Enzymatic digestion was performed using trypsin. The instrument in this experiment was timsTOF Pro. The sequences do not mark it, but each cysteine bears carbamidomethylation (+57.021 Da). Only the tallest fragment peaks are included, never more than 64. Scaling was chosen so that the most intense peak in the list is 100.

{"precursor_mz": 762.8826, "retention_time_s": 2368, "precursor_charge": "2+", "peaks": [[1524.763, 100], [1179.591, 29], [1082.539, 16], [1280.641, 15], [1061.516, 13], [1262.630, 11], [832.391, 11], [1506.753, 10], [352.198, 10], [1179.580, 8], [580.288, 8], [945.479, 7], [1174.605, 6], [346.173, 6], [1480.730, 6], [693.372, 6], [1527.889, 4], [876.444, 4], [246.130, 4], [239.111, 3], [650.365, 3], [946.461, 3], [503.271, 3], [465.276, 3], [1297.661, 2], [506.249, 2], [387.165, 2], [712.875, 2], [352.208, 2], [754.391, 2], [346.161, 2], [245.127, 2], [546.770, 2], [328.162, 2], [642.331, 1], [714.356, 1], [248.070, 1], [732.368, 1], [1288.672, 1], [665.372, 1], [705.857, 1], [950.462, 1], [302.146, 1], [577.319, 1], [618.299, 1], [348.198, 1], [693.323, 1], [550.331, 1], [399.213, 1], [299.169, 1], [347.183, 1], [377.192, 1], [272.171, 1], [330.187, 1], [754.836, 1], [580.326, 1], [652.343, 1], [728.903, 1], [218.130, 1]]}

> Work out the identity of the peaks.
245.127 [b2] | 328.162 [b3-H2O] | 346.173 [b3] | 387.165 [internal EAW] | 503.271 [y4] | 580.288 [b5] | 665.372 [a6] | 693.372 [b6] | 714.356 [y12++] | 832.391 [y7] | 945.479 [y8] | 1082.539 [y9] | 1179.591 [y10] | 1262.630 [y11-H2O] | 1280.641 [y11] | 1524.763 [prec]

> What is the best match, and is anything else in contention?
{"PFTPHLAEEAWAR": "99%"}

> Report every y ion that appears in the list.
y4, y7, y8, y9, y10, y11 and y12.

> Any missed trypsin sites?
No.

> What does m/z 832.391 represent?
The ion observed at m/z 832.391 is y7. It represents the last 7 residues (AEEAWAR), charge 1+.